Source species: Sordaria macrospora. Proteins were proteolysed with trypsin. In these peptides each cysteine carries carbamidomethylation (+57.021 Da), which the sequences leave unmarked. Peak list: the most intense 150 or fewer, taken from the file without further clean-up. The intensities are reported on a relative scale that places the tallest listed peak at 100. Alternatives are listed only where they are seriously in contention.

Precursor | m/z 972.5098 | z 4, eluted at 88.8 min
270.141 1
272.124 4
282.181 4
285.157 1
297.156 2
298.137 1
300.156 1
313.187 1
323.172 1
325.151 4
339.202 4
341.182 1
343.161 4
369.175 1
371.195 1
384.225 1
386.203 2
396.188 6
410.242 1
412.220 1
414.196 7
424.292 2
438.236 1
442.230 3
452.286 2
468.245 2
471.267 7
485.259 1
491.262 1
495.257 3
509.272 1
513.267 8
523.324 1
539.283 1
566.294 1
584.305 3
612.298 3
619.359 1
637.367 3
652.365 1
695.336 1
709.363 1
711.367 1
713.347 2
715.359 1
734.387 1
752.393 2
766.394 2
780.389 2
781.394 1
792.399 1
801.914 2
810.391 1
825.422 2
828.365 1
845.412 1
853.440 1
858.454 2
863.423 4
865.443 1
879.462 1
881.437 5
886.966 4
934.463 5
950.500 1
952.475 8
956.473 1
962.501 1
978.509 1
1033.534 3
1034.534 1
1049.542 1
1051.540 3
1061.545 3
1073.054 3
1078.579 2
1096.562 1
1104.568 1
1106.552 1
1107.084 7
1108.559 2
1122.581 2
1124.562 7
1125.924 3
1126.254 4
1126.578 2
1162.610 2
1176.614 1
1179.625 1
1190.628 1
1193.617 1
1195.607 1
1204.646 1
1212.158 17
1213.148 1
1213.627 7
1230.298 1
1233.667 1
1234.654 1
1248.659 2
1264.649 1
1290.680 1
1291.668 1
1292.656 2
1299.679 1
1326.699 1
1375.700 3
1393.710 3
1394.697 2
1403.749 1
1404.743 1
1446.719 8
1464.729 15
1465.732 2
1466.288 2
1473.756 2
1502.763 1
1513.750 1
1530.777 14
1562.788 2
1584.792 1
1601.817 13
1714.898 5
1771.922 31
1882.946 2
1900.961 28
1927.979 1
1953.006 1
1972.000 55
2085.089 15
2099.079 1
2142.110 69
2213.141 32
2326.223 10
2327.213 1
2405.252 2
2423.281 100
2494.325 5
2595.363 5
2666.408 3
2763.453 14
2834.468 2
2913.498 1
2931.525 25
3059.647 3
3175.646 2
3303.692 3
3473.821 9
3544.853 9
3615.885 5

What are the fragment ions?
y4+ at 471.267 | y7+ +PQE at 825.422 | y8++ +R at 491.262 | y9+ +P at 1078.579 | y10+ +T at 1179.625 | y11+ +F at 1326.699 | y12+ +F at 1473.756 | y13+ +G at 1530.777 | y14+ +A at 1601.817 | y15+ +I at 1714.898 | y16+ +G at 1771.922 | y17+ +E at 1900.961 | y18+ +A at 1972.000 | y19+ +I at 2085.089 | y20+ +G at 2142.110 | y21+ +A at 2213.141 | y21++ at 1107.084 | y22+ +I at 2326.223 | y23+ +P at 2423.281 | y23++ at 1212.158 | y24+ +A at 2494.325 | y25+ +T at 2595.363 | y26+ +A at 2666.408 | y27+ +P at 2763.453 | y28+ +A at 2834.468 | y29+ +P at 2931.525 | y29++ at 1466.288 | y30+ +K at 3059.647 | y32+ +ED at 3303.692 | y34+ +VA at 3473.821 | y35+ +A at 3544.853 | y36+ +A at 3615.885 | b3+ +EAA at 272.124 | b4+ +A at 343.161 | b5+ +A at 414.196 | b6+ +V at 513.267 | b7+ +A at 584.305 | b8+ +E at 713.347 | b9+ +D at 828.365 | b10+ +K at 956.473 | b12+ +PA at 1124.562 | b14+ +PA at 1292.656 | b15+ +T at 1393.710 | b16+ +A at 1464.729 | b34+++ at 1096.562 | y9-NH3+ at 1061.545 | y10-NH3+ at 1162.610 | y13-NH3+ at 1513.750 | y14-NH3+ at 1584.792 | y14-H2O++ at 792.399 | y17-H2O+ at 1882.946 | y23-H2O+ at 2405.252 | b4-H2O+ at 325.151 | b5-H2O+ at 396.188 | b6-H2O+ at 495.257 | b7-H2O+ at 566.294 | b8-H2O+ at 695.336 | b12-H2O+ at 1106.552 | b15-H2O+ at 1375.700 | b16-H2O+ at 1446.719 | b23-NH3+ at 2099.079 | b23-H2O++ at 1049.542 | a5+ at 386.203 | a14+ at 1264.649 | int(API) at 282.181 | int(AAAA) at 285.157 | int(PQA) at 297.156 | int(VAE) at 300.156 | int(AAAV) at 313.187 | int(PIAG) at 339.202 | int(DKP) at 341.182 | int(AVAE) at 371.195 | int(DKPA) at 412.220 | int(PAPAT) at 438.236 | int(PIAGI) at 452.286 | int(PAPATA) at 509.272 | int(PIAGIA) at 523.324 | b16+ isotope at 1465.732 | y22+ isotope at 2327.213

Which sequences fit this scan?
#1 EAAAAVAEDKPAPATAPIAGIAEGIAGFFTPRPQEPQAR [99%]

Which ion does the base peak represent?
The ion at m/z 2423.281 is y23+, corresponding to the last 23 residues (PIAGIAEGIAGFFTPRPQEPQAR), charge 1+.

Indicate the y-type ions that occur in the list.
y4, y7, y8, y9, y10, y11, y12, y13, y14, y15, y16, y17, y18, y19, y20, y21, y22, y23, y24, y25, y26, y27, y28, y29, y30, y32, y34, y35 and y36.